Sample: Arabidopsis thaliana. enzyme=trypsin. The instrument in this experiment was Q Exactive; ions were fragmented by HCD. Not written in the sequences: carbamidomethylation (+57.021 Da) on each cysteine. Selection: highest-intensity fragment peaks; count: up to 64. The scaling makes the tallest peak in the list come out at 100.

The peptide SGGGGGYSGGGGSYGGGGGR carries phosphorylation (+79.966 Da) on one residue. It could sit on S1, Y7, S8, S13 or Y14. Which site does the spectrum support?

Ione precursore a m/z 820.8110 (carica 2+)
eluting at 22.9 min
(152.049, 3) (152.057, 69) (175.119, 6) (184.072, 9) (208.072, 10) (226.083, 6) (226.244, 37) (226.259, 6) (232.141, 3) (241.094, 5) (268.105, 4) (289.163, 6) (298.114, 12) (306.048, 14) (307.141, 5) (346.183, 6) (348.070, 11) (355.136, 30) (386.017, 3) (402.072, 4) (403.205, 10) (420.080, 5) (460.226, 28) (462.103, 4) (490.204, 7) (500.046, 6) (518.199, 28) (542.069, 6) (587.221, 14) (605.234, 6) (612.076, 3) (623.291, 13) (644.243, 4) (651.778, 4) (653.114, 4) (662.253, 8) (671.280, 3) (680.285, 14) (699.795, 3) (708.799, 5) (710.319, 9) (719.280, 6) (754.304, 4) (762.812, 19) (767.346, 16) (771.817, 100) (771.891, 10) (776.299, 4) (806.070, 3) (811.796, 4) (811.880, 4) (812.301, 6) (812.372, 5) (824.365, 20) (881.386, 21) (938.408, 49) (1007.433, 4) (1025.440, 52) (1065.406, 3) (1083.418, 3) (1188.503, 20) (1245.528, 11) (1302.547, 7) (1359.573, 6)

y_17^2 at 680.285, y_14 at 1188.503 and y_15 at 1245.528 will fit S1 but will not fit Y7. The evidence from y_17^2 at 680.285, y_13 at 1025.440 and y_14 at 1188.503 fits S1 and not S8. Localization to S1 is in line with y_11 at 881.386, y_12 at 938.408 and y_13 at 1025.440; localization to S13 is not. It is on S1, making the peptide S[+79.9663]GGGGGYSGGGGSYGGGGGR.

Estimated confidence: confident
Fragment ions: 175.119 y_1, 232.141 y_2, 289.163 y_3, 346.183 y_4, 403.205 y_5, 460.226 y_6, 623.291 y_7, 710.319 y_8, 767.346 y_9, 824.365 y_10, 881.386 y_11, 938.408 y_12, 1025.440 y_13, 1188.503 y_14, 1245.528 y_15, 1302.547 y_16, 651.778 y_16^2, 1359.573 y_17, 680.285 y_17^2, 708.799 y_18^2, 1007.433 y_13-18, 671.280 y_17-18^2, 699.795 y_18-18^2, 184.072 b_3-98, 241.094 b_4-98, 298.114 b_5-98, 355.136 b_6-98, 518.199 b_7-98, 605.234 b_8-98, 662.253 b_9-98, 719.280 b_10-98, 776.299 b_11-98, 1083.418 b_14-98, 771.817 precursor-98^2, 811.796 precursor-18^2, 812.301 precursor-17^2